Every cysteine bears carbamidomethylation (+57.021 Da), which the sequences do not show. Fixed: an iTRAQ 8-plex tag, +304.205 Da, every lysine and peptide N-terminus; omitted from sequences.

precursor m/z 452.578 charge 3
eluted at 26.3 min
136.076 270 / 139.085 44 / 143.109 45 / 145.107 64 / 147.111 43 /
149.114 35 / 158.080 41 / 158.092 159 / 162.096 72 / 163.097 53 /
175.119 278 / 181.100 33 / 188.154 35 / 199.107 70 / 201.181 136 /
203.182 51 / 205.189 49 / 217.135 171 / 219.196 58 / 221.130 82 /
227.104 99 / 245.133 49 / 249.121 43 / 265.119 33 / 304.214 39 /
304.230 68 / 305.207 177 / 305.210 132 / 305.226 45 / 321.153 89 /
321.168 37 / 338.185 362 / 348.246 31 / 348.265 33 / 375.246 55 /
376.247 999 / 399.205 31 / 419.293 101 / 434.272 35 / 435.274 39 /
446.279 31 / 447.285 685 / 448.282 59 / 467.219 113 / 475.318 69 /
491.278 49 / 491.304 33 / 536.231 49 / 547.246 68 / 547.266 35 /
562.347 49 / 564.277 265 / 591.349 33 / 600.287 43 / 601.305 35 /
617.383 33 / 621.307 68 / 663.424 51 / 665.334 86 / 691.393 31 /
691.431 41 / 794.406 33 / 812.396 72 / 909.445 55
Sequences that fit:
  AAPFTPEYR, very high
Modified residues: only the fixed ones
Calculated monoisotopic mass: 1354.7188 Da
Intensity explained: 63%
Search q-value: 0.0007
Neutral mass: 1354.712 Da
Order not fixed by the main ion series: none
Peaks accounted for:
136.076 270 = imm. Y / 139.085 44 = ? / 143.109 45 = ? / 145.107 64 = ? / 147.111 43 = ? /
149.114 35 = ? / 158.080 41 = ? / 158.092 159 = y1-NH3 / 162.096 72 = ? / 163.097 53 = ? /
175.119 278 = y1 / 181.100 33 = ? / 188.154 35 = ? / 199.107 70 = internal TP / 201.181 136 = ? /
203.182 51 = ? / 205.189 49 = ? / 217.135 171 = ? / 219.196 58 = ? / 221.130 82 = internal FT-CO /
227.104 99 = internal PE / 245.133 49 = ? / 249.121 43 = internal FT / 265.119 33 = ? / 304.214 39 = ? /
304.230 68 = ? / 305.207 177 = ? / 305.210 132 = whole tag / 305.226 45 = ? / 321.153 89 = y2-NH3 /
321.168 37 = ? / 338.185 362 = y2 / 348.246 31 = ? / 348.265 33 = ? / 375.246 55 = ? /
376.247 999 = b1 / 399.205 31 = ? / 419.293 101 = a2 / 434.272 35 = ? / 435.274 39 = ? /
446.279 31 = ? / 447.285 685 = b2 / 448.282 59 = ? / 467.219 113 = y3 / 475.318 69 = ? /
491.278 49 = ? / 491.304 33 = ? / 536.231 49 = ? / 547.246 68 = y4-NH3 / 547.266 35 = ? /
562.347 49 = ? / 564.277 265 = y4 / 591.349 33 = ? / 600.287 43 = ? / 601.305 35 = ? /
617.383 33 = ? / 621.307 68 = ? / 663.424 51 = ? / 665.334 86 = y5 / 691.393 31 = ? /
691.431 41 = ? / 794.406 33 = ? / 812.396 72 = y6 / 909.445 55 = y7

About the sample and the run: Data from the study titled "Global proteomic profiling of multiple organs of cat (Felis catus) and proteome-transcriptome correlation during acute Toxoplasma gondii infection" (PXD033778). The biological source of the sample is Felis catus. Protease: trypsin. Source instrument: TripleTOF 5600.